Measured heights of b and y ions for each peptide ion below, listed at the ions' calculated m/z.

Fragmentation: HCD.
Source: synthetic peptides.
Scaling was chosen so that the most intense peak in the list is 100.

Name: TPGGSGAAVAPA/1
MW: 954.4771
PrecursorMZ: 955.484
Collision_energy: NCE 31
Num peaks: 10
187.108 18 y2
199.108 6 b2
258.145 6 y3
313.151 10 b4
400.183 12 b5
457.204 7 b6
528.241 33 b7
599.278 100 b8
698.347 88 b9
769.384 70 b10

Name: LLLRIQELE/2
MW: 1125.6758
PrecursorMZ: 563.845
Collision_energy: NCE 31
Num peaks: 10
148.060 43 y1
227.175 14 b2
261.145 13 y2
433.777 7 b7(2+)
496.361 9 b4
737.503 18 b6
866.546 100 b7
900.515 47 y7
979.630 18 b8
1013.599 12 y8

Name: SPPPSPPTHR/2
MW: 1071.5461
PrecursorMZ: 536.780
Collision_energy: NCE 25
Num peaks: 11
175.119 2 y1
185.092 34 b2
282.145 10 b3
396.212 3 y7(2+)
444.738 100 y8(2+)
466.230 4 b5
493.264 17 y9(2+)
607.331 7 y5
694.363 2 y6
791.416 23 y7
888.469 61 y8

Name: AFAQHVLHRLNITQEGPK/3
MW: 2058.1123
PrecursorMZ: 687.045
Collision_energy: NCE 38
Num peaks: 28
147.113 42 y1
219.113 89 b2
244.166 67 y2
290.150 23 b3
301.187 100 y3
418.208 4 b4
430.230 24 y4
555.267 24 b5
558.288 5 y5
578.328 10 y10(2+)
644.357 19 b11(2+)
646.857 29 y11(2+)
654.336 13 b6
659.336 27 y6
700.899 4 b12(2+)
703.399 64 y12(2+)
752.933 53 y13(2+)
767.420 4 b7
815.452 4 b14(2+)
821.463 54 y14(2+)
885.492 11 y15(2+)
886.463 6 y8
904.479 4 b8
921.011 21 y16(2+)
999.547 11 y9
1155.648 6 y10
1292.707 6 y11
1405.791 6 y12

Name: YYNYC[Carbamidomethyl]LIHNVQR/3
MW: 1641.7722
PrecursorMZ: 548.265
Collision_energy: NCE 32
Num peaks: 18
175.119 17 y1
303.178 12 y2
327.134 21 b2
327.178 19 y5(2+)
383.720 9 y6(2+)
402.246 11 y3
440.262 8 y7(2+)
441.177 12 b3
516.289 47 y4
520.277 44 y8(2+)
601.809 42 y9(2+)
653.348 100 y5
658.830 84 y10(2+)
740.362 34 y11(2+)
766.432 47 y6
879.516 28 y7
1039.547 25 y8
1202.610 5 y9

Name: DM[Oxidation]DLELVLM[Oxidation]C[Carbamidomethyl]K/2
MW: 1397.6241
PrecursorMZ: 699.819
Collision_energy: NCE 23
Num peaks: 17
147.113 27 y1
263.070 46 b2
307.143 29 y2
378.097 70 b3
454.179 56 y3
491.181 40 b4
567.263 100 y4
620.223 39 b5
666.331 65 y5
733.307 31 b6
779.415 85 y6
832.376 36 b7
908.458 80 y7
945.460 19 b8
1021.542 22 y8
1092.495 7 b9
1136.569 44 y9

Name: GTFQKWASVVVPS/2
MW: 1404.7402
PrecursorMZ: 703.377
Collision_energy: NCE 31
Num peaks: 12
203.103 100 y2
302.171 8 y3
434.203 2 b4
503.261 3 b9(2+)
552.795 2 b10(2+)
562.298 3 b5
748.378 3 b6
819.415 5 b7
906.447 6 b8
1005.515 17 b9
1104.584 14 b10
1203.652 13 b11

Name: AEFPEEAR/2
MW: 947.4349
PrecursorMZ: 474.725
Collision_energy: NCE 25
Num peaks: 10
175.119 1 y1
201.087 44 b2
246.156 4 y2
301.151 37 y5(2+)
348.155 8 b3
374.685 57 y6(2+)
504.241 7 y4
601.294 100 y5
748.362 43 y6
877.405 1 y7

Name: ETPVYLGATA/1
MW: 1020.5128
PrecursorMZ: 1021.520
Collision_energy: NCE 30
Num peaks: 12
191.103 34 y2
231.098 17 b2
328.150 19 b3
427.219 83 b4
432.245 17 y5
590.282 100 b5
595.309 37 y6
703.366 56 b6
760.388 17 b7
791.430 32 y8
831.425 39 b8
932.472 14 b9

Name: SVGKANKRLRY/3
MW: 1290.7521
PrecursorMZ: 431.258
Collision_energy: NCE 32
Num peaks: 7
182.081 1 y1
187.108 6 b2
368.235 13 y5(2+)
460.775 7 y7(2+)
524.822 5 y8(2+)
553.333 100 y9(2+)
602.867 3 y10(2+)

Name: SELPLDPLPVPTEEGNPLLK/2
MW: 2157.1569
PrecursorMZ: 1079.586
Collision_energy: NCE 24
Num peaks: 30
147.113 2 y1
217.082 7 b2
260.197 2 y2
330.166 9 b3
427.219 8 b4
470.334 8 y4
540.303 10 b5
549.295 2 y10(2+)
641.398 4 y6
647.356 4 y12(2+)
655.330 30 b6
752.424 17 y14(2+)
770.441 2 y7
809.938 7 y15(2+)
865.467 28 b8
866.480 14 y16(2+)
899.483 2 y8
915.006 100 y17(2+)
962.519 1 b9
971.548 19 y18(2+)
1061.588 15 b10
1097.584 38 y10
1196.652 2 y11
1293.705 55 y12
1406.789 3 y13
1503.842 52 y14
1618.869 7 y15
1688.838 2 b16
1731.953 1 y16
1829.005 2 y17

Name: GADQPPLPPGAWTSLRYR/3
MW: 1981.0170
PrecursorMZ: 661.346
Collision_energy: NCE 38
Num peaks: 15
129.066 12 b2
175.119 6 y1
244.093 27 b3
338.182 4 y2
469.204 2 b5
555.296 3 y9(2+)
566.257 4 b6
603.823 31 y10(2+)
652.349 100 y11(2+)
708.891 6 y12(2+)
757.417 21 y13(2+)
805.944 19 y14(2+)
981.526 1 y7
1206.638 6 y10
1303.691 5 y11

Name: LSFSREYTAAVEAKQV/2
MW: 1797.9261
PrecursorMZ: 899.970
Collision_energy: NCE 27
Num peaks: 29
201.123 1 b2
246.145 18 y2
374.240 25 y3
445.277 18 y4
528.261 4 b9(2+)
563.780 15 b10(2+)
574.320 13 y5
591.325 3 b5
613.314 10 b11(2+)
673.388 5 y6
677.836 12 b12(2+)
713.354 4 b13(2+)
720.367 4 b6
744.425 4 y7
777.402 8 b14(2+)
799.912 2 y14(2+)
815.462 2 y8
841.431 100 b15(2+)
883.431 7 b7
916.510 2 y9
984.479 7 b8
1055.516 14 b9
1079.573 1 y10
1126.553 23 b10
1208.616 2 y11
1225.621 33 b11
1354.664 40 b12
1425.701 37 b13
1553.796 18 b14